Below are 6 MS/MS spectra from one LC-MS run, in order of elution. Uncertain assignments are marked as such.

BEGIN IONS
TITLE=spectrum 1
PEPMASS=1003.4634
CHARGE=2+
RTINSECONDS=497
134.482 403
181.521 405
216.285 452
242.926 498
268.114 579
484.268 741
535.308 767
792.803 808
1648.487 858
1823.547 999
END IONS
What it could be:
1) EFQQNNWHAVGC(cam)GFRR, probability 0.60
2) something unlisted, probability 0.40
Observed mass: 2004.912 Da
Peak labels: y4 = 535.308

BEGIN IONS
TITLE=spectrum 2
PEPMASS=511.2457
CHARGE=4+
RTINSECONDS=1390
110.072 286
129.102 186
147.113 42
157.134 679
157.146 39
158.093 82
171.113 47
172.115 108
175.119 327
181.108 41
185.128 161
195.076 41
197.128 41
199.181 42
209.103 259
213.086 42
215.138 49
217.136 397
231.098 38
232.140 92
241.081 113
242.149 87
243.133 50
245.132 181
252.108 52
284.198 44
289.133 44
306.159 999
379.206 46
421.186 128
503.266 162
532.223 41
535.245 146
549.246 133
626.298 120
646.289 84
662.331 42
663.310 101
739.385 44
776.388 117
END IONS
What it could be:
1) ALEEETKNHEAQIQDMR, probability 0.90
Modified residues: none | Molecular formula: C83H136N26O32S | Precursor mass error: +0.1 ppm | Intensity explained: 57% | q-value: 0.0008 | Protein's organism: Homo sapiens | Observed mass: 2040.954 Da
Peak labels: y2 = 306.159 | a2 = 157.134 | y1 = 175.119 | Imm-H = 110.072 | b2 = 185.128 | y4 = 549.246 | y3 = 421.186 | int. QI = 242.149 | y1-17 = 158.093 | int. NH = 252.108 | int. LE = 243.133 | int. LE-28 = 215.138 | y2-17 = 289.133 | int. ET-18 = 213.086 | y5 = 662.331 | y4-17 = 532.223 | int. ET = 231.098

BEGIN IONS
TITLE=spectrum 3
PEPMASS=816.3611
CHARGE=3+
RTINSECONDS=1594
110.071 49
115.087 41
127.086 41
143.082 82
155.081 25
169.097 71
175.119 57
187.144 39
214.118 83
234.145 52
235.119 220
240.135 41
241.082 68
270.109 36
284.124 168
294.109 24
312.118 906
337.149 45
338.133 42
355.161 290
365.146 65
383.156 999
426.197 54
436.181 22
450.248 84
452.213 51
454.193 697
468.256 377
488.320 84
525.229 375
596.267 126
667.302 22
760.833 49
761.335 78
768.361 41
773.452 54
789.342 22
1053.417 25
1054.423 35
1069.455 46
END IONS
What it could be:
1) QAEAAAAAADGPPAADGEDGQDPHSK, probability 0.50
2) AQEAAAAAADGPPAADGEDGQDPHSK, probability 0.10
3) something unlisted, probability 0.40
These differ by one swap of neighbours.
Observed mass: 2446.061 Da
Peak labels (first sequence): b4-17 = 383.156 | b3-17 = 312.118 | b5-17 = 454.193 | y4 = 468.256 | b6-17 = 525.229 | int. PAAD = 355.161 | int. PH = 235.119 | b7-17 = 596.267 | y4-18 = 450.248 | int. AAA = 214.118 | int. AA = 143.082 | y15(2+)+i = 761.335 | int. PA = 169.097 | y2 = 234.145 | int. PPAAD = 452.213 | y15(2+) = 760.833 | Imm-H = 110.071 | y10 = 1069.455 | int. AA-28 = 115.087 | int. GP-28 = 127.086 | int. PAA = 240.135 | y7 = 768.361 | int. DGP = 270.109 | int. GP = 155.081 | b8-17 = 667.302 | y16(2+) = 789.342

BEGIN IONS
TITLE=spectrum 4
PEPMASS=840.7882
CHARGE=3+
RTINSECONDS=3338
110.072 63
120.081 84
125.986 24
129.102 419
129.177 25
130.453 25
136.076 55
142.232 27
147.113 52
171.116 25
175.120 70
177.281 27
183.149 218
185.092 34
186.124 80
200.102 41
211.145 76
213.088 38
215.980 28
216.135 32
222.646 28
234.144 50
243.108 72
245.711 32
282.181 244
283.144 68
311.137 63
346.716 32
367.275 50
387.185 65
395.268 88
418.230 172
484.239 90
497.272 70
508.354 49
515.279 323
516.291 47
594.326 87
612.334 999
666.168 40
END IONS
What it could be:
1) KSPLALLAQTC(cam)SQIGKPDPPPSSK, probability 0.90
Modified residues: carbamidomethylation on C11 | Molecular formula: C110H186N30O35S | Precursor mass error: +0.4 ppm | Intensity explained: 74% | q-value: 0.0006 | Protein's organism: Homo sapiens | Observed mass: 2519.343 Da
Peak labels: y6 = 612.334 | y1-18 = 129.102 | y5 = 515.279 | int. PLA = 282.181 | int. PL-28 = 183.149 | y4 = 418.230 | int. PLAL = 395.268 | y6-18 = 594.326 | int. GK = 186.124 | int. PL = 211.145 | y5-18 = 497.272 | y1 = 147.113 | y2 = 234.144 | int. AQ = 200.102 | int. PD = 213.088 | int. SP = 185.092 | b2 = 216.135

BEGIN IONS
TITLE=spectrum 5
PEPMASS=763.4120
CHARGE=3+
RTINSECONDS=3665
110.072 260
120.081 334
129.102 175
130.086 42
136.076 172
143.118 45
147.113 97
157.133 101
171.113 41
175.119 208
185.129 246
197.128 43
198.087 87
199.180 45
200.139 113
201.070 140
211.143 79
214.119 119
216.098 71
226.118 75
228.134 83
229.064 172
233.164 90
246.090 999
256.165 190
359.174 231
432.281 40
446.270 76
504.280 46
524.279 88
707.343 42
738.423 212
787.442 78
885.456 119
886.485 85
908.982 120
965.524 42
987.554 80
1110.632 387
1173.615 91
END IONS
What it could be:
1) MNILGSQSPLHPSTLSTVIHR, probability 0.90
Modified residues: none | Molecular formula: C99H166N30O30S | Precursor mass error: +1.5 ppm | Intensity explained: 51% | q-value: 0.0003 | Protein's organism: Homo sapiens | Observed mass: 2287.214 Da
Peak labels: b2 = 246.090 | y10 = 1110.632 | Imm-H = 110.072 | b3 = 359.174 | y1 = 175.119 | b2-17 = 229.064 | y17(2+) = 908.982 | int. NI-28 = 200.139 | int. SQ-18 = 198.087 | int. NI = 228.134 | int. PL = 211.143 | int. SQ = 216.098 | int. LG-28 = 143.118 | y18(2+) = 965.524 | int. LG = 171.113

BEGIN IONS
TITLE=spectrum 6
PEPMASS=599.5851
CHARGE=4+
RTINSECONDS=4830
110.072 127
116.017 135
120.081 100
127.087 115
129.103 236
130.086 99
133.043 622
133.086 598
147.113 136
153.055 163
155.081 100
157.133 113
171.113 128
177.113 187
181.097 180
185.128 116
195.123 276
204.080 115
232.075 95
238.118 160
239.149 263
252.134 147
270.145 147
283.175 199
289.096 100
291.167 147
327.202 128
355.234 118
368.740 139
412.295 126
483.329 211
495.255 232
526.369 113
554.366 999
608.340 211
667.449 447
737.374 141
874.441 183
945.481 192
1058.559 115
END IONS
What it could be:
1) KGLIAAIC(cam)AGPTALLAHEIGFGSK, probability 0.99
Modified residues: carbamidomethylation on C8 | Molecular formula: C108H179N29O30S | Precursor mass error: +0.8 ppm | Intensity explained: 69% | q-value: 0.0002 | Protein's organism: Homo sapiens | Observed mass: 2394.311 Da
Peak labels: b6 = 554.366 | Imm-C(cam) = 133.043 | b7 = 667.449 | y1-18 = 129.103 | y5 = 495.255 | b5 = 483.329 | y6 = 608.340 | y9 = 945.481 | y8 = 874.441 | int. PTA-18 = 252.134 | int. PTA = 270.145 | y3 = 291.167 | y1 = 147.113 | int. GL = 171.113 | Imm-H = 110.072 | b4 = 412.295 | int. GLIA = 355.234 | int. IA = 185.128 | int. C(cam)A-28 = 204.080 | int. GP-28 = 127.087 | y10 = 1058.559 | int. IA-28 = 157.133 | a6 = 526.369 | Imm-F = 120.081 | int. C(cam)AG = 289.096 | int. GP = 155.081 | y1-17 = 130.086 | int. C(cam)A = 232.075

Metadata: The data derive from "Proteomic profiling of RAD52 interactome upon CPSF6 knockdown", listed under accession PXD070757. The origin of the sample is Homo sapiens. The sample: strain: HEK293T; material: cells; genotype: control shRNA; extract: anti-FLAG immunoprecipitation. Protein cleavage by trypsin. Mass spectrometer Q Exactive, fragmentation HCD.